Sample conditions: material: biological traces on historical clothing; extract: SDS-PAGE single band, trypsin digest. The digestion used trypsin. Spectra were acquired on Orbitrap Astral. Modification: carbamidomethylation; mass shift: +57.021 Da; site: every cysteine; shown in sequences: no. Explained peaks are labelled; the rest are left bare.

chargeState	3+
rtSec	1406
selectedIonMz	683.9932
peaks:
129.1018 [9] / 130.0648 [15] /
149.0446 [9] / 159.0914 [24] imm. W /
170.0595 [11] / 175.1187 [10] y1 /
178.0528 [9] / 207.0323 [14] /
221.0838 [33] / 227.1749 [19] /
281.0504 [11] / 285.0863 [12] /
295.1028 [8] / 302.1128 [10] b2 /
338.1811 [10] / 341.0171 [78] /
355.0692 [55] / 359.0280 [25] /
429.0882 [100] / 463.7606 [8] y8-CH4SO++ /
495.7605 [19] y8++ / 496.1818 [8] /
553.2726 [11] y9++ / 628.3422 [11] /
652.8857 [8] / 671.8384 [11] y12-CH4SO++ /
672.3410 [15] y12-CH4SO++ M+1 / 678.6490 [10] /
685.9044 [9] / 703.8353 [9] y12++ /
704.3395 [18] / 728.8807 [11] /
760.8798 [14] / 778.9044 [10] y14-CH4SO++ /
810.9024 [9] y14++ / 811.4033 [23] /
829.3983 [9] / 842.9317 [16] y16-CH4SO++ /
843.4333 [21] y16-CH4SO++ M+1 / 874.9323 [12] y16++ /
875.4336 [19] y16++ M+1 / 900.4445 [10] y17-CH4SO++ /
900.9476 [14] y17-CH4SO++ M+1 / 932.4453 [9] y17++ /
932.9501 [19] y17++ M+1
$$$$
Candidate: WDGATLSVDDM[+15.9949]INEGVRR
How sure: 90%
Chemical formula: C85H136N26O31S; Intensity explained: 32%; Cleavages seen: 7 of 17; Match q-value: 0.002; Order taken from the database: G3-A4, T5-L6, S7-D9, M11-R17